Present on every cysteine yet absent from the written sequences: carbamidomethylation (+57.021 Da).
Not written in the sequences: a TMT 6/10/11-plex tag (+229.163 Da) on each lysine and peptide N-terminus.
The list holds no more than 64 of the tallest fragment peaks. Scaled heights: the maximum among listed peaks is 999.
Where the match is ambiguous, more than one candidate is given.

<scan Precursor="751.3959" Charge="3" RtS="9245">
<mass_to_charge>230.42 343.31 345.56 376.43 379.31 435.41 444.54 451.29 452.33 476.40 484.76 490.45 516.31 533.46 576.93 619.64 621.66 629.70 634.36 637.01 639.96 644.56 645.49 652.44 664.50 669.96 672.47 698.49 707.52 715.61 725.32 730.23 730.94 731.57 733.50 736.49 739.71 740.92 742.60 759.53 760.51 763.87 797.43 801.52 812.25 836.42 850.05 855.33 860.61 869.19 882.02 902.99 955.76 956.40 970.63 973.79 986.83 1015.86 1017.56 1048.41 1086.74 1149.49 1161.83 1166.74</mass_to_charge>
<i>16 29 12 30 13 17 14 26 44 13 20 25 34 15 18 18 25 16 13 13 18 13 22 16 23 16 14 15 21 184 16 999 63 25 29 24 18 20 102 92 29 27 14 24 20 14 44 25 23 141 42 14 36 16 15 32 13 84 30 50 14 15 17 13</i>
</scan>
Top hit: IFPGDTILETGEVIPPM[Oxidation]R with a sodium ion in place of a proton (+21.982 Da); the site is not settled 35%
Precursor neutral mass: 2251.166 Da
Peak identities: b_14++ 869.19 | b_5 759.53 | y_16++ 882.02 | y_4 516.31 | b_7 973.79 | b_1 343.31 | b_5 isotope 760.51 | b_2 490.45 | a_5 731.57 | b_6 860.61

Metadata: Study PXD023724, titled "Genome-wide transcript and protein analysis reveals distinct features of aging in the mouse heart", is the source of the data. Source species: Mus musculus. The sample: strain: Diversity Outbred; material: heart; mixed in run: 10 mice of ages 6, 12 and 18 months, both sexes. Enzyme used for proteolysis: trypsin. Which instrument and fragmentation? Orbitrap Fusion and CID. Fragment m/z values are accurate only to about 0.5.